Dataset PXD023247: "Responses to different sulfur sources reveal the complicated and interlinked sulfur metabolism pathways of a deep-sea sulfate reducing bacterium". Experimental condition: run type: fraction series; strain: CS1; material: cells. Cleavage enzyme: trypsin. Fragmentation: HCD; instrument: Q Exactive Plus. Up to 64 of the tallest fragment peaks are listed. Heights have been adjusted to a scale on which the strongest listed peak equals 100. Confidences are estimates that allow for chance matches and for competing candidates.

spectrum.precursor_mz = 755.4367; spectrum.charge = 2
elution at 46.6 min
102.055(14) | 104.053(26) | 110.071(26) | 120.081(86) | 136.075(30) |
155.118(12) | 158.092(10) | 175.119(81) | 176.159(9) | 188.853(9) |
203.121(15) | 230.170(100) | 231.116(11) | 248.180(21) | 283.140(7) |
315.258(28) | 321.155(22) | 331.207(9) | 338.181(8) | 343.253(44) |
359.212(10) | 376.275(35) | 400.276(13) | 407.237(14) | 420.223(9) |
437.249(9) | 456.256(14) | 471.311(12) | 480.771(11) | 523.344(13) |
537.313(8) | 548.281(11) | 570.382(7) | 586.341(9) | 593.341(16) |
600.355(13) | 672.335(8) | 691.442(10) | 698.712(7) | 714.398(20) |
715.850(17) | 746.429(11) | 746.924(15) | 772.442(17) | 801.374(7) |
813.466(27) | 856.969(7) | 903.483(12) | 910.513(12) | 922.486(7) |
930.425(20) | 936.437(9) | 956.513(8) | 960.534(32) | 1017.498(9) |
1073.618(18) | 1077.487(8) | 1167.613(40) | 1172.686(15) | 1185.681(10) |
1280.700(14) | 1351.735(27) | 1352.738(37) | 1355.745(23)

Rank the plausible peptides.
[+229.1629]-LGAENVFIVYR
Conf.: 99%

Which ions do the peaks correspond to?
immonium E (102.055), immonium F (120.081), immonium Y (136.075), y1-NH3 (158.092), y1 (175.119), whole tag (230.170), a1 (315.258), y2-NH3 (321.155), y2 (338.181), b1 (343.253), b2 (400.276), y3-NH3 (420.223), y3 (437.249), b3 (471.311), b4 (600.355), b5 (714.398), prec-H2O^2 (746.429), prec-NH3^2 (746.924), b6 (813.466), y7 (910.513), b7 (960.534), b8 (1073.618), y10 (1167.613), b9 (1172.686)

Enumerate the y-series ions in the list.
y1, y2, y3, y7 and y10.

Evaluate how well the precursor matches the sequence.
Against the calculated m/z of 755.4350, the error is +2.3 ppm.